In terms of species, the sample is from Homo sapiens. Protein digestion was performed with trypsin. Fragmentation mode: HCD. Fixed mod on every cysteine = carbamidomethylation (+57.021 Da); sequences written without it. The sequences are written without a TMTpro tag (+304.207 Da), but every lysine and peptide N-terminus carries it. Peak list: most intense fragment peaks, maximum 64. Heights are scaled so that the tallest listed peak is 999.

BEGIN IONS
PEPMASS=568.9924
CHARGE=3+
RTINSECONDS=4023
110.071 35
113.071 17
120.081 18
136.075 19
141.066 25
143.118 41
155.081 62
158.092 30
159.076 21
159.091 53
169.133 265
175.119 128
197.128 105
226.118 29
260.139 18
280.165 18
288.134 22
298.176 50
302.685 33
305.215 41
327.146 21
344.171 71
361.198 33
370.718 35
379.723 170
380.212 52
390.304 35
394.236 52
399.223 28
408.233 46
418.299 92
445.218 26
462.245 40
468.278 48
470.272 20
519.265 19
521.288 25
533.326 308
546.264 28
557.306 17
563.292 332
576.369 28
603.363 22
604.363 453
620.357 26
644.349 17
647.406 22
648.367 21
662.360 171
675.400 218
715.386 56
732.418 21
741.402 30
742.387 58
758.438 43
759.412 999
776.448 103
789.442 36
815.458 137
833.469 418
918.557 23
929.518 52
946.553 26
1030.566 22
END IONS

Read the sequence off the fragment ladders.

For the precursor at m/z 568.9924 in charge state 3+, the neutral mass is 1703.955 Da.

y series, C-terminal end first, starting from the mass of water plus a proton (19.018):
y1 175.119: +156.101 = R
y2 361.198: +186.079 = W
y3 462.245: +101.047 = T
y4 563.292: +101.047 = T
y5 662.360: +99.068 = V
y6 759.412: +97.052 = P
y8 929.518: +170.106 = perhaps A + V, or G + L/I (order unknown)
y9 1030.566: +101.048 = T
Gap between the last y ion and the whole peptide (MH+): 674.40 = an open gap

b-ion series, N-terminus onward, starting at 1.007 (a proton):
b1 418.299: +417.292 = L/I with the terminal +304.21
b2 533.326: +115.027 = D
b3 604.363: +71.037 = A
b4 675.400: +71.037 = A
b5 776.448: +101.048 = T
b6 833.469: +57.021 = G
b7 946.553: +113.084 = L/I

matched_peptide = IDAATGIPVTTWR; calculated_mass = 1703.953 Da. The ladders do not distinguish L from I.

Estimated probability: 99%
Peak annotations:
175.119  y1 +R
361.198  y2 +W
462.245  y3 +T
563.292  y4 +T
662.360  y5 +V
759.412  y6 +P
380.212  y6^2
929.518  y8 +GI
1030.566  y9 +T
418.299  b1 +I
533.326  b2 +D
604.363  b3 +A
675.400  b4 +A
776.448  b5 +T
833.469  b6 +G
946.553  b7 +I
158.092  y1-NH3
344.171  y2-NH3
445.218  y3-NH3
546.264  y4-NH3
741.402  y6-H2O
742.387  y6-NH3
758.438  b5-H2O
815.458  b6-H2O
390.304  a1
576.369  a3
647.406  a4
918.557  a7
141.066  int(TG-H2O)
159.076  int(TG)
169.133  int(PV-CO)
197.128  int(PV)
260.139  int(TW-CO)
280.165  int(PVT-H2O)
288.134  int(TW)
298.176  int(PVT)
399.223  int(PVTT)
159.091  immonium W
305.215  intact tag